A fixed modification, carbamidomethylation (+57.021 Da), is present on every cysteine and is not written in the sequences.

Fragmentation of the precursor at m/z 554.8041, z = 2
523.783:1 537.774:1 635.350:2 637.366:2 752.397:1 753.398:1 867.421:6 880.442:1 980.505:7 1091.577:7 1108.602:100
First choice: KLDDTK[hydroxyisobutyryl]FR - tentative, 40%
Identified fragments:
637.366 y4
752.397 y5
867.421 y6
980.505 y7
1108.602 precursor

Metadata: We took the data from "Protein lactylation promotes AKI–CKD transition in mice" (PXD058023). Taxon: Mus musculus. Sample details: material: kidney. Proteolytic enzyme: trypsin. Acquisition was done on timsTOF Pro. Fragment peaks have been charge-reduced to 1+ wherever their charge could be determined.